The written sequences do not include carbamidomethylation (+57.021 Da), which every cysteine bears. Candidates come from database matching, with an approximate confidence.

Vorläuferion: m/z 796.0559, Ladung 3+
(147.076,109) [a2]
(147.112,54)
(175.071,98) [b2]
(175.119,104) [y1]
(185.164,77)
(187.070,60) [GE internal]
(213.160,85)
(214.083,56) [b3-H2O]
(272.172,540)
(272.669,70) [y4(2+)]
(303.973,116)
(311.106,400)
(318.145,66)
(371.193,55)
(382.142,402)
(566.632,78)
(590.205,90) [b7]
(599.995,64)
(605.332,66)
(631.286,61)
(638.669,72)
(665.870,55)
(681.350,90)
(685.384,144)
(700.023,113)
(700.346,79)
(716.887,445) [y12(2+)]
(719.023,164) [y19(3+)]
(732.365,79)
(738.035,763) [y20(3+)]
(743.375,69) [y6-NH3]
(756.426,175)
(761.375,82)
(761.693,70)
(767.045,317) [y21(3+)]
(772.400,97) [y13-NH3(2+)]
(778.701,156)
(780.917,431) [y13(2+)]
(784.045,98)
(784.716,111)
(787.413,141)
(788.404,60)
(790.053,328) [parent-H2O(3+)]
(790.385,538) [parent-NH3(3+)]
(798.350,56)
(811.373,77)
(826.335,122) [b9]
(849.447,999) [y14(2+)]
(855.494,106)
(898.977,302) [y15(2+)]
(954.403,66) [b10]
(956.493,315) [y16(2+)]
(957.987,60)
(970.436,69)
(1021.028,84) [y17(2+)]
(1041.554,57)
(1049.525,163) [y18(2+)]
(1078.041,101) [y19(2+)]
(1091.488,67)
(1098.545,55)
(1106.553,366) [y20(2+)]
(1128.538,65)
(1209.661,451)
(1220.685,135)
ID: SSGGGEDVHQGFQNLLSEVNRR
Probability: 0.99
Chemical formula: C98H156N34O36
Theoretical neutral mass: 2385.1421 Da
Precursor error: +1.6 ppm
Intensity explained: 57%
Bonds covered: 12 of 21
Source protein: Serpin B6 (SERPINB6, O02739)
Residues: 62-83
Organism: Bos taurus
Neutral mass: 2385.146 Da
Residues whose order the peaks leave open: G11-E18, V19-R21
Looks chimeric with: M[Oxidation]YAPAWVAPEALQK (2+, m/z 795.90): y1 147.112, b2 311.106, b3 382.142, y6 685.384, y7 756.426, y8 855.494, y11 1209.661

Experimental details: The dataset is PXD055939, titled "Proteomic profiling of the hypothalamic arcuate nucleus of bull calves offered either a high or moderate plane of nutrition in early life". The biological source of the sample is Bos taurus. Proteolysis was carried out with trypsin. Data were collected with HCD fragmentation on Q Exactive HF.